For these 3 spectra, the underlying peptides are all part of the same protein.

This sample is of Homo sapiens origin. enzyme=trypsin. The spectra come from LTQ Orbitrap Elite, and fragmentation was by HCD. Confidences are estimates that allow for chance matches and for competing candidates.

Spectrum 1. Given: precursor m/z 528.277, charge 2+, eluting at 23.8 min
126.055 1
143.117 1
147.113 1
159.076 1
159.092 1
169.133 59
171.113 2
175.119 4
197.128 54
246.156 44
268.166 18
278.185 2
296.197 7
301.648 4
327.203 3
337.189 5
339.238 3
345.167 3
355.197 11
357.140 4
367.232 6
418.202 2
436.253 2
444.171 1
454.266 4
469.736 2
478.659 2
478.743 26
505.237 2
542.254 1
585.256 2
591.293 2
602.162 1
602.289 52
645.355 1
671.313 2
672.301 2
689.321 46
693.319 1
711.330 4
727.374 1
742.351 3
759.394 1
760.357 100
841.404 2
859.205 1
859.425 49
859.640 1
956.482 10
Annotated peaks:
* 175.119 = y1 +R
* 246.156 = y2 +A
* 418.202 = y4 +GD
* 505.237 = y5 +S
* 602.289 = y6 +P
* 301.648 = y6++
* 689.321 = y7 +S
* 345.167 = y7++
* 760.357 = y8 +A
* 859.425 = y9 +V
* 956.482 = y10 +P
* 478.743 = y10++
* 197.128 = b2 +VP
* 296.197 = b3 +V
* 367.232 = b4 +A
* 454.266 = b5 +S
* 585.256 = y6-NH3
* 671.313 = y7-H2O
* 742.351 = y8-H2O
* 469.736 = y10-H2O++
* 278.185 = b3-H2O
* 436.253 = b5-H2O
* 169.133 = a2
* 339.238 = a4
* 143.117 = internal VA-CO
* 159.076 = internal AS
* 171.113 = internal VA
* 268.166 = internal PVA
* 355.197 = internal PVAS
* 357.140 = internal PSGD
Leading candidate: VPVASPSGDAR
Confidence: 99%

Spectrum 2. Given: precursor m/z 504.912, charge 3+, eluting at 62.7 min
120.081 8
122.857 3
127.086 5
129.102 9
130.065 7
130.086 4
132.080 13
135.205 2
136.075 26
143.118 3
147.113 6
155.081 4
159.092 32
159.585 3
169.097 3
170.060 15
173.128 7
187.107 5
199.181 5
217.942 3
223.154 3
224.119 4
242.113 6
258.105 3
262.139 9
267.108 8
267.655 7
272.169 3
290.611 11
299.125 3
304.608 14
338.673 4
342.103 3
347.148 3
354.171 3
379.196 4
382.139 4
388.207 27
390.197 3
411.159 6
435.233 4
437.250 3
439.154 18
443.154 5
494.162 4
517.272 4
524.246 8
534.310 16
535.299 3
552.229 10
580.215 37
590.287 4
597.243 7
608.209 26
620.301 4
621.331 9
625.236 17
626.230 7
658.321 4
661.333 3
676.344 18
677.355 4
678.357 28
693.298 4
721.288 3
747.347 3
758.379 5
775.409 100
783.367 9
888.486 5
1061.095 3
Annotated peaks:
* 437.250 = y3 +YRV
* 267.655 = y4++ +P
* 621.331 = y5 +S
* 678.357 = y6 +G
* 775.409 = y7 +P
* 388.207 = y7++
* 888.486 = y8 +I
* 625.236 = b5
* 517.272 = y4-NH3
* 661.333 = y6-NH3
* 758.379 = y7-NH3
* 597.243 = a5
* 127.086 = internal PG-CO
* 155.081 = internal PG
* 242.113 = internal PGS
* 267.108 = internal EH
* 439.154 = internal GDEH
* 136.075 = immonium Y
* 159.092 = immonium W
Leading candidate: WGDEHIPGSPYRV
Confidence: 99%

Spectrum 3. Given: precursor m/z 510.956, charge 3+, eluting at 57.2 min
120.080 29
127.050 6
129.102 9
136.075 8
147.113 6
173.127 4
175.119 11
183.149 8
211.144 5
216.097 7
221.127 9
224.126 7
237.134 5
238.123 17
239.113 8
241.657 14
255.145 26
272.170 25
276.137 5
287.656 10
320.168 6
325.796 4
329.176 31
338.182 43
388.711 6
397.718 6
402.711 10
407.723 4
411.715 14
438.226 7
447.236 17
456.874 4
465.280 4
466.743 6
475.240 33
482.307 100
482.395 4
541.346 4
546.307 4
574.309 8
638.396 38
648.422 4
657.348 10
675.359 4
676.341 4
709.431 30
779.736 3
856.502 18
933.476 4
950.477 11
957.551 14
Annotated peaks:
* 175.119 = y1 +R
* 272.170 = y2 +P
* 482.307 = y4 +PI
* 241.657 = y4++
* 638.396 = y6 +GV
* 709.431 = y7 +A
* 856.502 = y8 +F
* 957.551 = y9 +T
* 239.113 = b2 +HT
* 338.182 = b3 +V
* 475.240 = b4 +H
* 238.123 = b4++
* 574.309 = b5 +V
* 287.656 = b5++
* 675.359 = b6 +T
* 411.715 = b7++ +F
* 447.236 = b8++ +A
* 950.477 = b9 +G
* 255.145 = y2-NH3
* 465.280 = y4-NH3
* 320.168 = b3-H2O
* 657.348 = b6-H2O
* 329.176 = b6-H2O++
* 402.711 = b7-H2O++
* 438.226 = b8-H2O++
* 466.743 = b9-H2O++
* 183.149 = internal PI-CO
* 211.144 = internal PI
* 237.134 = internal VH
* 120.080 = immonium F
Leading candidate: HTVHVTFAGVPIPR
Confidence: 99%

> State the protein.
Filamin-A (FLNA, P21333).